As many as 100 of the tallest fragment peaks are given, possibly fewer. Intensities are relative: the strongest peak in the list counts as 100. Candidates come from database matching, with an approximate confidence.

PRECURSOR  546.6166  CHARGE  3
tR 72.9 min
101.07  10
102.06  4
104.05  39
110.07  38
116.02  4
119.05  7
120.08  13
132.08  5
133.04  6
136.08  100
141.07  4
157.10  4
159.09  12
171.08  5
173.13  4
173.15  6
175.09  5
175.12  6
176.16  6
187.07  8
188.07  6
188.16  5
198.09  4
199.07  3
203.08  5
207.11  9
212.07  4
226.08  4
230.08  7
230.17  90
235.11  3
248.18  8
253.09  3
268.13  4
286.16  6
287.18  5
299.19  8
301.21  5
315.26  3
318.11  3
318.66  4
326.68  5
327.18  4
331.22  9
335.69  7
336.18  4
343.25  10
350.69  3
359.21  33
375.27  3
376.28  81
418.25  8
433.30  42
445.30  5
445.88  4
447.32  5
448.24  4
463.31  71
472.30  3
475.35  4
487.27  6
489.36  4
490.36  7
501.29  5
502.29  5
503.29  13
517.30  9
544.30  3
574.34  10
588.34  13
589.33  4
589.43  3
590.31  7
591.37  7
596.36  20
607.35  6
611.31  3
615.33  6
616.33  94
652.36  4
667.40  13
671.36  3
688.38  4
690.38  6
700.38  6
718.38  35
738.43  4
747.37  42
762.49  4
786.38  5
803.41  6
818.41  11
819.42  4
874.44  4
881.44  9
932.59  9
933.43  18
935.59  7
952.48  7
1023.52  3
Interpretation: (tmt)-EWAMADNQSK(tmt) (99%)
Formula: C65[13C]8H114N16[15N]2O22S
Mass error: -0.3 ppm
Intensity explained: 48%
Bond coverage: 8 of 9
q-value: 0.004
Taxon: Canis lupus
Measured neutral mass: 1636.828 Da
Stretches of unproven order: W2-A3
Matched peaks: {"Imm-Q": 101.07, "Imm-E": 102.06, "Imm-M": 104.05, "Imm-W": 159.09, "intact tag": 230.17, "y3-H2O^2+": 287.18, "internal-MAD": 318.11, "a1": 331.22, "b1": 359.21, "y1": 376.28, "y2-H2O": 445.30, "y2": 463.31, "a2": 517.30, "y3-NH3": 574.34, "a3": 588.34, "y3": 591.37, "b3": 616.33, "y4-NH3": 688.38, "b4": 747.37, "y5-NH3": 803.41, "b5": 818.41, "prec^2+": 819.42, "y6-NH3": 874.44, "b6": 933.43}

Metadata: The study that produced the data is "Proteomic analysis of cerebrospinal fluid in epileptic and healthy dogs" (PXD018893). Source species: Canis lupus familiaris. CSF proteins (35 µg) reduced, alkylated, acetone-precipitated, trypsin-digested, TMT sixplex labelled with pooled internal standard; nanoLC on 50 cm PepMap C18, 120 min gradient, Q Exactive Plus positive mode DDA Top8 with HCD. Conditions of this sample: material: cerebrospinal fluid. The sample was digested using trypsin. The instrument was Q Exactive Plus.